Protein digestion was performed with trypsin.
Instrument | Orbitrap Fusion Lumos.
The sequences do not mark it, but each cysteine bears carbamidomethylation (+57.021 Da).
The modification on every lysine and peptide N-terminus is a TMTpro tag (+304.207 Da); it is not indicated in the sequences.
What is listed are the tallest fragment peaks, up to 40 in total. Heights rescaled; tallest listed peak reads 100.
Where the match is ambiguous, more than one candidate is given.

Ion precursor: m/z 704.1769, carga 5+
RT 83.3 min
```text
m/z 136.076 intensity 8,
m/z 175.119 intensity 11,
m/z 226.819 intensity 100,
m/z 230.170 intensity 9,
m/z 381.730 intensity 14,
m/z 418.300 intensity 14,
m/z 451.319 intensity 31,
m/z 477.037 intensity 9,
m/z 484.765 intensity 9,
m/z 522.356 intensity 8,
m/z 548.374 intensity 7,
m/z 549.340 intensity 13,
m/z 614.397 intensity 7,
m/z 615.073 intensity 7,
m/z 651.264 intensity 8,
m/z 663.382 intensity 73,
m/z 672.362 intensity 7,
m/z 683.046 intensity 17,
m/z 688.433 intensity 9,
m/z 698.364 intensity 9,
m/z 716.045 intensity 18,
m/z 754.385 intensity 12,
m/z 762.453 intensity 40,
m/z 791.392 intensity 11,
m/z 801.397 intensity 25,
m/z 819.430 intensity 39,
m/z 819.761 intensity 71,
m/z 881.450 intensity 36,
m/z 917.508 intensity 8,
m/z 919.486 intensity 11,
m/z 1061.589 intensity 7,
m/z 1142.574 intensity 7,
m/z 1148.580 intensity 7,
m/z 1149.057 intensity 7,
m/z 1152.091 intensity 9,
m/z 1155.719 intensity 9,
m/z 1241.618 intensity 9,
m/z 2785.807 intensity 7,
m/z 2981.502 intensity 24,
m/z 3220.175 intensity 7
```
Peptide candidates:
1. IMNVLGEPVDMKGEIGEEERWAIHR (90%)
Chemical formula: C142[13C]14H252N38[15N]4O45S2; Calculated mass: 3515.8514 Da; Mass error: -0.9 ppm; Share of listed intensity explained: 43%; Backbone bonds with an ion: 9 of 24; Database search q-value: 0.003
Assignments:
b3 663.382
y18³⁺+i 819.761
b4 762.453
y18³⁺ 819.430
y20³⁺ 881.450
b1 418.300
b2 549.340
y13²⁺ 791.392
y1 175.119
y11²⁺ 698.364